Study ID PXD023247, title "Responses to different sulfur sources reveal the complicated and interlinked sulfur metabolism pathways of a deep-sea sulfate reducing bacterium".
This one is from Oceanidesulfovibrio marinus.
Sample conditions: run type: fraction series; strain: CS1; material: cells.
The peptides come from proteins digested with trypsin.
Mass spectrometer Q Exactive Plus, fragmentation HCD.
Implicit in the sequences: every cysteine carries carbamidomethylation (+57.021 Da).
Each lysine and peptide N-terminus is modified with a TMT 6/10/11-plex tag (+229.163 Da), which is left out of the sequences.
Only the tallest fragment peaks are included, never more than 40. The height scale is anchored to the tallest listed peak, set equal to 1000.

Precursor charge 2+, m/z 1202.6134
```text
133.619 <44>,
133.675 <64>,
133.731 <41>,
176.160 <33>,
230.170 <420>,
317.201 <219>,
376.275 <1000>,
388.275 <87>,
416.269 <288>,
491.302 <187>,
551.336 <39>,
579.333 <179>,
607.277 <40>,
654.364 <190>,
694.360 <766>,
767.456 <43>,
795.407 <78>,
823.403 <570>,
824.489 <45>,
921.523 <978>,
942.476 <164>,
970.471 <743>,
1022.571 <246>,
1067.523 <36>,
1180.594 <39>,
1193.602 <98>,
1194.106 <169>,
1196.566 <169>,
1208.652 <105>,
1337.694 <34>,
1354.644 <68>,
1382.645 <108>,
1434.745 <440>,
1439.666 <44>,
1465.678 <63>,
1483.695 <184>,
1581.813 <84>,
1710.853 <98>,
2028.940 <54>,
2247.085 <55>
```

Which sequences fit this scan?
SVYDEFPEWTPGLYDK 99%

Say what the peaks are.
230.17 = cleaved tag, 317.20 = b1, 376.28 = y1, 388.28 = a2, 416.27 = b2, 491.30 = y2, 551.34 = a3, 579.33 = b3, 654.36 = y3, 694.36 = b4, 767.46 = y4, 795.41 = a5, 823.40 = b5, 921.52 = y6, 942.48 = a6, 970.47 = b6, 1022.57 = y7, 1067.52 = b7, 1193.60 = precursor-H2O(2+), 1194.11 = precursor-H2O(2+) isotope, 1196.57 = b8, 1208.65 = y8, 1337.69 = y9, 1354.64 = a9, 1382.65 = b9, 1434.75 = y10, 1465.68 = b10-H2O, 1483.70 = b10, 1581.81 = y11, 1710.85 = y12, 2028.94 = b15

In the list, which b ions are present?
b1, b2, b3, b4, b5, b6, b7, b8, b9, b10 and b15.